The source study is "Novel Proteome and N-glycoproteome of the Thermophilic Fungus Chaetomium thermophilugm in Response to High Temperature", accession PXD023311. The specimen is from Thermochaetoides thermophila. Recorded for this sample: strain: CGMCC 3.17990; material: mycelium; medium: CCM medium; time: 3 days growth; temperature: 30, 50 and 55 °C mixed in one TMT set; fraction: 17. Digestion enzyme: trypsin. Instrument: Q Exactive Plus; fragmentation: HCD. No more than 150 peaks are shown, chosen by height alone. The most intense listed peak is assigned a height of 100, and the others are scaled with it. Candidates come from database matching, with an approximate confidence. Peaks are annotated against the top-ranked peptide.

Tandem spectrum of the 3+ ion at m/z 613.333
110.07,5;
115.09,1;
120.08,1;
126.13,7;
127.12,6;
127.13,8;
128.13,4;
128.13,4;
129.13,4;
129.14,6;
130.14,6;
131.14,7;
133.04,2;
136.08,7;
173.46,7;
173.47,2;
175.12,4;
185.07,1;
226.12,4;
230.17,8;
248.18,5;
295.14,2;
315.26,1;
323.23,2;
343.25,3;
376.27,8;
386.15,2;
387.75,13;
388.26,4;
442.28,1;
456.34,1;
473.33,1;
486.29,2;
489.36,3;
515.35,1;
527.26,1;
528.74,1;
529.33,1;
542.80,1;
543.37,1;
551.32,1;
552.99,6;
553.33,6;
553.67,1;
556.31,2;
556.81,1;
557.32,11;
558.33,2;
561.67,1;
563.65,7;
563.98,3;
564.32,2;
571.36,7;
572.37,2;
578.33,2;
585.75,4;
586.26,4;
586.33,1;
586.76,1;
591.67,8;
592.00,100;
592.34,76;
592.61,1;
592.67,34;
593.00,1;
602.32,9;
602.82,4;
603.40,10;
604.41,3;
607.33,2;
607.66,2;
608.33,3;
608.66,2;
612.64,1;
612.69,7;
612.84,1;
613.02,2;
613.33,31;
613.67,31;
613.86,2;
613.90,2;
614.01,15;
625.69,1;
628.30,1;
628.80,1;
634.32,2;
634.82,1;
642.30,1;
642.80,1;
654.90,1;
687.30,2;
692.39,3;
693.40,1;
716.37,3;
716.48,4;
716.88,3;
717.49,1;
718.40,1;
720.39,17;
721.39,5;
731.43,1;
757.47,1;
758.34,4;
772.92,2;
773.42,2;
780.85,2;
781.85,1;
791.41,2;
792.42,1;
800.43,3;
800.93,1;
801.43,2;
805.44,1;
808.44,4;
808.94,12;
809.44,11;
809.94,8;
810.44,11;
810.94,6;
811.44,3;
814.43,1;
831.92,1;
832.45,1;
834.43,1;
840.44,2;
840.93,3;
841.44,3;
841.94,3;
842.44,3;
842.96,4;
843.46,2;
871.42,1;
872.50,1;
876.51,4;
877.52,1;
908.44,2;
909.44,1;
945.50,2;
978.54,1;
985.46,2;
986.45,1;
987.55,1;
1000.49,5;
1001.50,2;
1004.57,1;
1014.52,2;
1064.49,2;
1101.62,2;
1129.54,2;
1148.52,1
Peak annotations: y1 175.12, y3^2 323.23, y4^2 387.75, y8^2 634.32, b1 343.25, b2 456.34, b3 571.36, b4 718.40, b7 1064.49, b10^2 832.45, y2-NH3 515.35, y4-NH3 757.47, y5-NH3 872.50, y8-CH4SO^2 602.32, b5-CH4SO 814.43, b7-CH4SO 1000.49, b8-CH4SO 1129.54, a1 315.26, a3 543.37, precursor-CH4SO^3 592.00, precursor-H2O^3 607.33, precursor^3 613.33, C(cam) immonium 133.04, tag ion 230.17, tag reporter 126.13, tag reporter 127.12, tag reporter 127.13, tag reporter 128.13, tag reporter 128.13, tag reporter 129.13, tag reporter 129.14, tag reporter 130.14, tag reporter 131.14, y4^2 isotope 388.26, b3 isotope 572.37, precursor-CH4SO^3 isotope 592.34, precursor-CH4SO^3 2nd isotope 592.67, precursor-CH4SO^3 3rd isotope 593.00, y8-CH4SO^2 isotope 602.82, precursor-H2O^3 isotope 607.66, precursor^3 isotope 613.67, precursor^3 2nd isotope 614.01, y8^2 isotope 634.82, b7-CH4SO isotope 1001.50
Ranking: {"(tmt)-LLDM(ox)C(cam)ADELK(tmt)R": "very likely, 90%"}
Modifications: a TMT 6/10/11-plex tag on the N-terminus, oxidation on M4, carbamidomethylation on C5 and a TMT 6/10/11-plex tag on K10
Protein: Proteasome subunit beta (CTHT_0065060, G0SG52)
Residues: 139-149
Taxon: Chaetomium thermophilum
Measured neutral mass: 1836.977 Da
Order not shown by the fragments: C5-D7, L9-K10